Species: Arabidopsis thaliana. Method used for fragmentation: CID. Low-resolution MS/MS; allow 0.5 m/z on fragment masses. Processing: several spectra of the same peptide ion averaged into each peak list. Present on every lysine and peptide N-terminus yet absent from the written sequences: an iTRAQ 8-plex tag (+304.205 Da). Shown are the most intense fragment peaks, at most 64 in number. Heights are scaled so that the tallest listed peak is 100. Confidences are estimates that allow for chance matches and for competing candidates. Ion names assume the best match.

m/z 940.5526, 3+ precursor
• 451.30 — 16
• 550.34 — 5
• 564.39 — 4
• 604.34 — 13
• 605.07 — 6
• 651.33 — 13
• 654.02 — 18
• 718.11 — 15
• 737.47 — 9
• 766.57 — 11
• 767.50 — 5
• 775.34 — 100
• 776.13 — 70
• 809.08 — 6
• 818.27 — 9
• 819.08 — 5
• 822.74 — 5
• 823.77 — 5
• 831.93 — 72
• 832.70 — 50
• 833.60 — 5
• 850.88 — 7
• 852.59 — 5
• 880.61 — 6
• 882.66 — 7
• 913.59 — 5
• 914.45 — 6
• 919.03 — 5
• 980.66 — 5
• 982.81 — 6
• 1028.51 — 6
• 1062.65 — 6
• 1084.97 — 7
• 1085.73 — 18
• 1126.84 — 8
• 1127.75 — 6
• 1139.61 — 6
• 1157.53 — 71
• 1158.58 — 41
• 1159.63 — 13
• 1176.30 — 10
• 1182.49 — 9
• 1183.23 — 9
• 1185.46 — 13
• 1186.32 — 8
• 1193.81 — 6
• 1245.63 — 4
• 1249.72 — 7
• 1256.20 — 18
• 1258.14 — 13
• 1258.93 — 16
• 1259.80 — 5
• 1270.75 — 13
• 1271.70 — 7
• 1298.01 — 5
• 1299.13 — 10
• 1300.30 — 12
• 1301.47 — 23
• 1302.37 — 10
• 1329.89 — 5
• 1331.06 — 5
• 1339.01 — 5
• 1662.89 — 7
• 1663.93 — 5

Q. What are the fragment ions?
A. 451.30 = y_1 +K, 550.34 = y_2 +V, 651.33 = y_3 +T, 913.59 = y_5 +FD, 1157.53 = y_7 +PF, 1270.75 = y_8 +L, 737.47 = b_1 +K, 604.34 = b_6++, 654.02 = b_7++ +V, 718.11 = b_8++ +Q, 775.34 = b_9++ +D, 1662.89 = b_10 +L, 831.93 = b_10++, 880.61 = b_11++ +P, 1084.97 = b_14++ +FFD, 1185.46 = b_16++ +TV, 1139.61 = y_7-H2O, 1062.65 = b_5-NH3, 1126.84 = b_15-H2O++, 1176.30 = b_16-H2O++, 980.66 = a_4, 766.57 = y_4 or b_9-H2O++, 1158.58 = y_7 M+1, 1271.70 = y_8 M+1, 1663.93 = b_10 M+1

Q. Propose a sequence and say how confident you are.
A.
#1 KLGTAQVQDLPFFDTVK: 99%

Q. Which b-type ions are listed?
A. b1, b6, b7, b8, b9, b10, b11, b14 and b16.

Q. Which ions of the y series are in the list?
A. y1, y2, y3, y5, y7 and y8.

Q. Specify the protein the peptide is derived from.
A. Glycine dehydrogenase (decarboxylating) 2, mitochondrial (GLDP2, O80988), residues 450 to 466.

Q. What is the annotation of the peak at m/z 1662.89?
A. The peak at m/z 1662.89 is the ion b_10, which here means the first 10 residues (KLGTAQVQDL), charge 1+.